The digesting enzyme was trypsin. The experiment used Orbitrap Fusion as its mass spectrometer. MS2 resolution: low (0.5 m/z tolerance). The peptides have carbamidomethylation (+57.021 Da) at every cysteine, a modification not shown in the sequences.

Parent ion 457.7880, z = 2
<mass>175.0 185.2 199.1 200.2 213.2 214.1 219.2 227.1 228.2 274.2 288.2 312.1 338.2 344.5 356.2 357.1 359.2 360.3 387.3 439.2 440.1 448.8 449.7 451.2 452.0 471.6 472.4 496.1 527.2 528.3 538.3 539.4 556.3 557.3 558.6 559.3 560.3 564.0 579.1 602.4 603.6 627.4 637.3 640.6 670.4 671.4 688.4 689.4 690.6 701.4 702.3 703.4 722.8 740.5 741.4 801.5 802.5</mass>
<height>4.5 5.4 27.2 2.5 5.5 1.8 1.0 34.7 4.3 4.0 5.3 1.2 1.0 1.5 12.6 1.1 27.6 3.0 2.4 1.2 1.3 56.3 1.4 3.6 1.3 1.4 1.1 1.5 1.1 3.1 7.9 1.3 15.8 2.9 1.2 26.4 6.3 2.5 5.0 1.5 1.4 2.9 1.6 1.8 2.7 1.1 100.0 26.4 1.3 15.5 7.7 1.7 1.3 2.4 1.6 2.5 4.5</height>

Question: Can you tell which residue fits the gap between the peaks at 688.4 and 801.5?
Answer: The peaks are 113.1 apart, matching leucine or isoleucine (L/I) with residue mass 113.1.

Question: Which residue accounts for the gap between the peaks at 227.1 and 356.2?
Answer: Here the gap is 129.1, a match for glutamate (E) with its residue mass of 129.0.

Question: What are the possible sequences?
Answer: ILETVALR (firm)

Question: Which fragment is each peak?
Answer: {"175.0": "y(1)", "199.1": "a(2)", "227.1": "b(2)", "288.2": "y(2)", "356.2": "b(3)", "357.1": "b(3) M+1", "359.2": "y(3)", "360.3": "y(3) M+1", "448.8": "prec-H2O²⁺", "528.3": "a(5)", "538.3": "b(5)-H2O", "539.4": "b(5)-H2O M+1", "556.3": "b(5)", "557.3": "b(5) M+1", "559.3": "y(5)", "560.3": "y(5) M+1", "627.4": "b(6)", "670.4": "y(6)-H2O", "688.4": "y(6)", "689.4": "y(6) M+1", "740.5": "b(7)", "801.5": "y(7)"}

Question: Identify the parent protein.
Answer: Type 1 encapsulin shell protein (B2M23_19830, A0AAC9W508), residues 251 to 258 (shared; other genes: 2).

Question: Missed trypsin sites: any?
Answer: No missed cleavages.

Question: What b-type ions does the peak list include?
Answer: b2, b3, b5, b6 and b7.

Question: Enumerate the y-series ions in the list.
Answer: y1, y2, y3, y5, y6 and y7.